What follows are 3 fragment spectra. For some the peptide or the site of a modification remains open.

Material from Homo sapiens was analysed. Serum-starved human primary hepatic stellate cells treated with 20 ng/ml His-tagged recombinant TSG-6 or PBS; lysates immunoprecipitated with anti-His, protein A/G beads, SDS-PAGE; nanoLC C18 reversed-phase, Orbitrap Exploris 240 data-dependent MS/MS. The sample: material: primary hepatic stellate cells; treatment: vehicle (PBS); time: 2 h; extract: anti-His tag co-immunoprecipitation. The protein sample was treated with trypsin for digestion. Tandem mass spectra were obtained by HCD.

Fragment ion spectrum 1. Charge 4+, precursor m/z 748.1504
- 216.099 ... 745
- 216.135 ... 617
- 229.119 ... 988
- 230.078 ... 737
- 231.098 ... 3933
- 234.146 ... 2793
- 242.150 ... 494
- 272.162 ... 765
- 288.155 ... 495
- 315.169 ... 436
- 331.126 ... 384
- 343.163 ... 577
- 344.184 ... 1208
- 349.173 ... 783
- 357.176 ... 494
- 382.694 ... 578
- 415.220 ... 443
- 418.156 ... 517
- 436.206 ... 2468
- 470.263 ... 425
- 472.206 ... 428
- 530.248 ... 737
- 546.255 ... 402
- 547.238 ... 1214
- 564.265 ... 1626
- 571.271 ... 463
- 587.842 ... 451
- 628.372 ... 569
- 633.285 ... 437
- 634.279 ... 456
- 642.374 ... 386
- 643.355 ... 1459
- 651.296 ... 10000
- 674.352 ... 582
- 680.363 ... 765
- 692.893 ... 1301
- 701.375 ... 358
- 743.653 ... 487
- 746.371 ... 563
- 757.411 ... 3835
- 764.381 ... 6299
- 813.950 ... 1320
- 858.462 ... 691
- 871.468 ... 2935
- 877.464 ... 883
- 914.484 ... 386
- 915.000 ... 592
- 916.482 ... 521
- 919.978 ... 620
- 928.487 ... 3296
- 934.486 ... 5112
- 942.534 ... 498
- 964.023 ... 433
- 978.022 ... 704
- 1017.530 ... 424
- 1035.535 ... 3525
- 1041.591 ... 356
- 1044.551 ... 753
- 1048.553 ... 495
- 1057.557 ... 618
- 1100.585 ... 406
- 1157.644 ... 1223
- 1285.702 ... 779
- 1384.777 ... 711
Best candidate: TELADKVTK[+58.0055]LQVELDNVTGLLSQSDSK, probability 0.35 or TELADK[+58.0055]VTKLQVELDNVTGLLSQSDSK, probability 0.35
The peaks do not settle the modification site.
Fragment ions (first sequence):
mz,ion
216.099,int SQ
216.135,y2-H2O
229.119,int VE
230.078,int DN
231.098,b2
234.146,y2
242.150,int LQ
272.162,int TGL
288.155,int TK[+58.0055]
315.169,int ADK
331.126,int QSD
343.163,int LDN
344.184,b3
349.173,y3
357.176,int QVE
382.694,y7^2+
415.220,b4
418.156,int SQSD
436.206,y4
470.263,int LQVE
472.206,int ELDN
530.248,b5
546.255,y5-H2O
547.238,y5-NH3
564.265,y5
633.285,y6-H2O
643.355,b11^2+
651.296,y6
692.893,b12^2+
746.371,y7-H2O
757.411,b7
764.381,y7
813.950,b14^2+
858.462,b8
871.468,b15^2+
877.464,y8
916.482,y9-H2O
919.978,b16-NH3^2+
928.487,b16^2+
934.486,y9
978.022,b17^2+
1017.530,y10-H2O
1035.535,y10
1044.551,b9
1048.553,b19-NH3^2+
1057.557,y19-H2O^2+
1157.644,b10
1285.702,b11
1384.777,b12

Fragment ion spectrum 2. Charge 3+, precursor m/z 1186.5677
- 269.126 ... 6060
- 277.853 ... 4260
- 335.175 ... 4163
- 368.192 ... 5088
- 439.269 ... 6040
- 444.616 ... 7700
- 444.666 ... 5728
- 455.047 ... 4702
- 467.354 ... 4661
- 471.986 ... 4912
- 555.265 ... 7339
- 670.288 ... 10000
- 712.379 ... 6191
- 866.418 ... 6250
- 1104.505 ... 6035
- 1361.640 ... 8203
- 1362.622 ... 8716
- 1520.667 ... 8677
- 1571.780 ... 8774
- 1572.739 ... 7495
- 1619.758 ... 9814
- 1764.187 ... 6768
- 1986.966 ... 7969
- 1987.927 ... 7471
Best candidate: SGENQSVDKSDTIPIPNGVVTNNSGYITN[+0.9840]GYMGK, probability 0.60
Fragment ions:
mz,ion
269.126,int PNG
335.175,y3
368.192,int PNGV
555.265,y5
670.288,y6
866.418,y8-H2O
1104.505,y10
1361.640,b13
1520.667,y14
1571.780,b15
1619.758,y15
1986.966,y19

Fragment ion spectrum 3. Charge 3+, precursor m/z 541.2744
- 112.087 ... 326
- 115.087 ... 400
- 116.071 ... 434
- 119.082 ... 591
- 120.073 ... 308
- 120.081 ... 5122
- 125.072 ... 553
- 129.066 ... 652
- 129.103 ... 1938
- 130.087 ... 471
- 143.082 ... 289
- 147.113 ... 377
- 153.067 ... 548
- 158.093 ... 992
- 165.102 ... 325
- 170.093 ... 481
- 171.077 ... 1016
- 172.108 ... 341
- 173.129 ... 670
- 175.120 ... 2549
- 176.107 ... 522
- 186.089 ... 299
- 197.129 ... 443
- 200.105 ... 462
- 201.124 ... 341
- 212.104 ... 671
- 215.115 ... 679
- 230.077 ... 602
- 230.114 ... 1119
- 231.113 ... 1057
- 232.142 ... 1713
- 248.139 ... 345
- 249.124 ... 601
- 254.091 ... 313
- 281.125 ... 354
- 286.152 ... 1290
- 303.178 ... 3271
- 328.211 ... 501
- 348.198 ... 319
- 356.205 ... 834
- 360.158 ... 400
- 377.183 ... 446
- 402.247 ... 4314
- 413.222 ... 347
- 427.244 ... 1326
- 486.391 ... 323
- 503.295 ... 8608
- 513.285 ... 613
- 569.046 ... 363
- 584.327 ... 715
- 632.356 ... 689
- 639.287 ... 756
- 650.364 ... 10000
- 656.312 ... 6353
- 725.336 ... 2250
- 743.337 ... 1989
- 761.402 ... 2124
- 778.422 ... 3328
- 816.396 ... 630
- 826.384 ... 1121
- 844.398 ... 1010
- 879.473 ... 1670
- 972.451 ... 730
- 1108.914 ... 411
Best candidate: GR[+14.0157]GAANDSTQFTVAGR, probability 0.85
Fragment ions:
mz,ion
112.087,immonium R-NH3
115.087,int AA-CO
120.081,immonium F
129.066,int GA
143.082,int AA
158.093,y1-NH3
170.093,b4-NH3^2+
173.129,int TV-CO
175.120,y1
186.089,int AN
200.105,int GAA
201.124,int TV
212.104,int TQ-H2O
215.115,y2-NH3
230.077,int ND
230.114,int TQ
231.113,int FT-H2O
232.142,y2
249.124,int FT
286.152,y3-NH3
303.178,y3
328.211,a4
356.205,b4
377.183,int TQF
402.247,y4
427.244,b5
503.295,y5
632.356,y6-H2O
639.287,b7-NH3
650.364,y6
656.312,b7
725.336,b8-H2O
761.402,y7-NH3
778.422,y7
816.396,a9
826.384,b9-H2O
844.398,b9
879.473,y8
972.451,b10